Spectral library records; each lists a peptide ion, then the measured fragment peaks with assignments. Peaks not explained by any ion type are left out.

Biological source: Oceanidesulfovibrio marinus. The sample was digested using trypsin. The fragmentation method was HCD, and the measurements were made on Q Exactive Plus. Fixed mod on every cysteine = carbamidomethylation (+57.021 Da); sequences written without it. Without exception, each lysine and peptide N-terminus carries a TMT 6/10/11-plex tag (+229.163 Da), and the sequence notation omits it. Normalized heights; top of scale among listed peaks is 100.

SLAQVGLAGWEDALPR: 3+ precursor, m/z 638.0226
101.07	9	imm Q
143.12	10	int GL-CO
159.09	54	imm W
171.11	11	int GL
175.12	16	y1+
216.11	8	int GW-CO
230.17	17	cleaved tag
244.11	14	int GW
255.14	16	y2-NH3+
272.17	52	y2+
385.26	12	y3+
430.29	11	b2+
456.29	40	y4+
501.32	28	b3+
571.32	31	y5+
629.38	81	b4+
700.36	35	y6+
728.45	20	b5+
785.47	100	b6+
886.44	19	y7+
898.56	14	b7+
943.46	67	y8+
969.59	9	b8+
1014.50	34	y9+
1026.61	15	b9+
1184.60	8	y11+
ID confidence: near certain

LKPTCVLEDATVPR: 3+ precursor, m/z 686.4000
175.12	18	y1+
230.17	51	cleaved tag
255.14	51	y2-NH3+
272.17	28	y2+
343.25	27	b1+
350.76	71	b2++
449.81	15	b4++
472.29	11	y4+
529.82	48	b5++
543.32	95	y5+
579.36	53	b6++
635.90	37	b7++
658.35	24	y6+
680.40	24	parent-H2O+++
700.42	34	b8++
757.94	100	b9++
787.39	29	y7+
793.45	15	b10++
834.97	23	b11-H2O++
835.48	27	b11-H2O++ isotope
843.98	16	b11++
844.48	24	b11++ isotope
857.97	22	y13++
884.50	9	b12-H2O++
900.48	24	y8+
999.55	8	y9+
1357.68	22	y12+
ID confidence: near certain

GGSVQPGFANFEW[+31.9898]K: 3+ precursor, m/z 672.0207
101.07	9	imm Q
120.08	54	imm F
155.08	27	int PG
186.09	5	int AN
230.17	24	cleaved tag
302.15	18	int PGF
373.19	10	int PGFA
376.28	30	y1+
413.23	4	b3-H2O+
431.24	20	b3+
487.23	7	int PGFAN
502.32	10	a4+
530.31	40	b4+
577.32	9	y2-NH3+
594.34	30	y2+
630.38	14	a5+
658.37	100	b5+
678.84	6	y9++
705.38	5	y3-H2O+
723.39	31	y3+
812.45	18	b7+
870.46	16	y4+
959.51	7	b8+
967.47	6	y5-NH3+
984.50	16	y5+
1055.54	10	y6+
ID confidence: very likely

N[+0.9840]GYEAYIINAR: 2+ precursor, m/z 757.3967
136.08	7	imm Y
175.12	18	y1+
230.17	26	cleaved tag
343.17	6	y3-NH3+
345.20	100	b1+
694.32	5	b4+
765.36	7	b5+
820.47	7	y7+
928.42	11	b6+
1041.51	8	b7+
1169.59	48	y10+
ID confidence: near certain